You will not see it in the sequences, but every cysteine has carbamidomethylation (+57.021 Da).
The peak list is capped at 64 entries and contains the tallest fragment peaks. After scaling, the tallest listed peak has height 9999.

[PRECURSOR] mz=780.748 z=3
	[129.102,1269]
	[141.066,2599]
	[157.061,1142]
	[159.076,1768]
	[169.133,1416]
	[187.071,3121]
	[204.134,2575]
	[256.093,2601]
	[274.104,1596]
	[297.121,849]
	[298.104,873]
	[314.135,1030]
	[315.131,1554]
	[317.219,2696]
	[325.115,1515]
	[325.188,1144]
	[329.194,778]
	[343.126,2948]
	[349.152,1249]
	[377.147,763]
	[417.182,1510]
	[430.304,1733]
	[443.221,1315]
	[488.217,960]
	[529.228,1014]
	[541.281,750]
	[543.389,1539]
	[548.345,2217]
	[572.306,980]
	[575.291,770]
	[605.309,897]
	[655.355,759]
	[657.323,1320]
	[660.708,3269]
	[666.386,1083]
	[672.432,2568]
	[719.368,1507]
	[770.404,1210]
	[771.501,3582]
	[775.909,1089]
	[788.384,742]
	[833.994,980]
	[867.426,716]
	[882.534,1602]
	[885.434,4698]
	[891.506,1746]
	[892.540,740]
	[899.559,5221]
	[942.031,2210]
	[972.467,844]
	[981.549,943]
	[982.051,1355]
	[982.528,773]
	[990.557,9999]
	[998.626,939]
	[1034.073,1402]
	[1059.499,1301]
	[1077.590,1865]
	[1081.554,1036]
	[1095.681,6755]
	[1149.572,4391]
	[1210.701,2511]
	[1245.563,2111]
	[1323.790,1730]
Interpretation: ADSSPTDSQKLDPVQVELLLGK (almost certain, 99%)
Chemical formula: C101H170N26O37
Intensity explained: 64%
Bond coverage: 17 of 21
Source protein: Uncharacterized protein (KIW84_076871, A0A9D5A003)
Location: 311-332
Observed mass: 2339.222 Da
Order not fixed by the main ion series: A1-D2, S8-K10, G21-K22
Explained peaks: 204.134 [y2] | 317.219 [y3] | 430.304 [y4] | 543.389 [y5] | 672.432 [y6] | 771.501 [y7] | 899.559 [y8] | 998.626 [y9] | 1095.681 [y10] | 548.345 [y10(2+)] | 1210.701 [y11] | 1323.790 [y12] | 833.994 [y15(2+)] | 891.506 [y16(2+)] | 942.031 [y17(2+)] | 990.557 [y18(2+)] | 1034.073 [y19(2+)] | 1077.590 [y20(2+)] | 187.071 [b2] | 274.104 [b3] | 1245.563 [b12] | 129.102 [y1-H2O] | 882.534 [y8-NH3] | 981.549 [y18-H2O(2+)] | 982.051 [y18-NH3(2+)] | 256.093 [b3-H2O] | 343.126 [b4-H2O] | 159.076 [a2] | 314.135 [internal PTD] | 325.188 [internal PVQ] | 529.228 [internal PTDSQ] | 657.323 [internal PTDSQK] | 666.386 [internal PVQVEL]

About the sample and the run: Sample species: Lathyrus oleraceus. Experimental condition: material: chloroplast membrane fraction; extract: sucrose gradient membrane fraction, in-gel tryptic digest. Protein cleavage by trypsin. Which instrument? Orbitrap Eclipse.